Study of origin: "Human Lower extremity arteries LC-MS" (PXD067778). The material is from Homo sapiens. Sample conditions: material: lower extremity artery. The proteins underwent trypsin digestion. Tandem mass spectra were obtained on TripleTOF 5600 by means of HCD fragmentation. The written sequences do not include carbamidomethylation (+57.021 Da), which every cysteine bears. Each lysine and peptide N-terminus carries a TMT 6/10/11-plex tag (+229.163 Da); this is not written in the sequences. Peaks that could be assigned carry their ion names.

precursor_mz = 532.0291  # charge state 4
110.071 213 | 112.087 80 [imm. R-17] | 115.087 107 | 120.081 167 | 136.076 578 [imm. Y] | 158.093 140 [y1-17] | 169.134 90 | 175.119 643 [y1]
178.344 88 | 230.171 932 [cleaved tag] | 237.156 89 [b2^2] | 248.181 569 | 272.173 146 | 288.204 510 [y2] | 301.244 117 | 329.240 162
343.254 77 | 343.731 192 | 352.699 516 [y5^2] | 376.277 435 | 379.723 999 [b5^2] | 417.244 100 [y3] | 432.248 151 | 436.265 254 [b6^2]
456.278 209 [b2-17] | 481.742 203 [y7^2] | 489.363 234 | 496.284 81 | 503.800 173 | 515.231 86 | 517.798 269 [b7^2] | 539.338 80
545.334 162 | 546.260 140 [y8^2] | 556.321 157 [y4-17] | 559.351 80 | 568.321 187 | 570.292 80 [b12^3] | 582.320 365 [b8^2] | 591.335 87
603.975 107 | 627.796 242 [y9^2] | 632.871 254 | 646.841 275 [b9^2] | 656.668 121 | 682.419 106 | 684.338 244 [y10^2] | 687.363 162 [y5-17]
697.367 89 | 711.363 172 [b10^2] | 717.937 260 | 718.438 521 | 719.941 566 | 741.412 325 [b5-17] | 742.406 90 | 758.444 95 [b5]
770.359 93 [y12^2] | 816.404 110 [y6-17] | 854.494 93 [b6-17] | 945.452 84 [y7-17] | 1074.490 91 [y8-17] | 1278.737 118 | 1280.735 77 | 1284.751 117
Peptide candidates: {"SRLGDLYEEEMRELR": "99%"}
Modifications: only the fixed ones
Calculated monoisotopic mass: 2124.0836 Da
Mass error: +1.7 ppm
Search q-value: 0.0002
From protein: Vimentin (VIM, P08670)
Taxon: Homo sapiens
Observed mass: 2124.087 Da